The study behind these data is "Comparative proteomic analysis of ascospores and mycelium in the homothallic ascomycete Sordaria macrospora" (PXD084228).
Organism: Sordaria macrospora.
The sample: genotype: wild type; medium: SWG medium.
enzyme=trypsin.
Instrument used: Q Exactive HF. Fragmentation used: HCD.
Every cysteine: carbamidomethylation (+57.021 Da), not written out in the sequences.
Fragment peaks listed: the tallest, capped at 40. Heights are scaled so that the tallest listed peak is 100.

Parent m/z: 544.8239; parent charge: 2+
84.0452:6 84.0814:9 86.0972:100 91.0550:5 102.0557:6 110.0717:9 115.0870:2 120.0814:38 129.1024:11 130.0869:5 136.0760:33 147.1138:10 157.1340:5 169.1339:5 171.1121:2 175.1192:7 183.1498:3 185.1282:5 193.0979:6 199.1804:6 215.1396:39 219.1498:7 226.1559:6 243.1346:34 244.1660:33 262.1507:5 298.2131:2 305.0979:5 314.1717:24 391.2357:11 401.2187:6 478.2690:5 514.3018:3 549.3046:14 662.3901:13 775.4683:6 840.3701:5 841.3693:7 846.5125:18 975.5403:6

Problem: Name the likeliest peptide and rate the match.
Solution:
1. IEALLASFPK [firm]

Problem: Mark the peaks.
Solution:
imm. E-H2O	84.0452
imm. K-NH3	84.0814
imm. L/I	86.0972
imm. E	102.0557
imm. F	120.0814
y(1)-H2O	129.1024
y(1)-NH3	130.0869
y(1)	147.1138
int. AL-CO	157.1340
int. AL	185.1282
a(2)	215.1396
y(2)-H2O	226.1559
b(2)	243.1346
y(2)	244.1660
int. ALL	298.2131
b(3)	314.1717
y(3)	391.2357
y(4)	478.2690
y(5)	549.3046
y(6)	662.3901
y(7)	775.4683
y(8)	846.5125

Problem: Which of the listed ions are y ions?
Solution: y1, y2, y3, y4, y5, y6, y7 and y8.

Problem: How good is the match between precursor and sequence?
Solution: Theory gives m/z 544.8211; the error is then +5.0 ppm.